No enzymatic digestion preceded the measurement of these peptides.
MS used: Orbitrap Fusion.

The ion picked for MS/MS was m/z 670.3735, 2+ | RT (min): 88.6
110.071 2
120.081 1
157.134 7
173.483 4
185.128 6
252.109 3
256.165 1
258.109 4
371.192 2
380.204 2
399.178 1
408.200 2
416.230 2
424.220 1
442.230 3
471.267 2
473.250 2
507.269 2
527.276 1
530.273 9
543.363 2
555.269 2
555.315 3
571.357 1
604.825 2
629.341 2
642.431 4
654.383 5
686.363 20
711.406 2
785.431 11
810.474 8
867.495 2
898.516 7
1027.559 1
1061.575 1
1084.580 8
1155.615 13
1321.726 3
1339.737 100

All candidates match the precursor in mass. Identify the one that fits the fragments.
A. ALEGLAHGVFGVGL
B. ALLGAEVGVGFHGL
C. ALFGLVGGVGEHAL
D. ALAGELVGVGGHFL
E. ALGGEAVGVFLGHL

D
Matched b and y ions: 6 for A, 13 for B, 3 for C, 20 for D and 3 for E.

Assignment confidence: 99%
Annotation: 1339.737 is prec | 686.363 is y7 | 1155.615 is y12 | 785.431 is y8 | 530.273 is y5 | 1084.580 is y11 | 810.474 is b9 | 157.134 is a2 | 898.516 is y9 | 185.128 is b2 | 654.383 is b7 | 258.109 is int AGE | 555.315 is b6 | 252.109 is int GGH | 442.230 is b5 | 371.192 is int LAGE | 416.230 is y3 | 110.071 is H immonium | 629.341 is y6 | 604.825 is b13²⁺ | 711.406 is b8 | 473.250 is y4 | 867.495 is b10 | 1061.575 is b12 | 1027.559 is y10 | 120.081 is F immonium | 256.165 is b3 | 399.178 is int GGHF | 424.220 is b5-H2O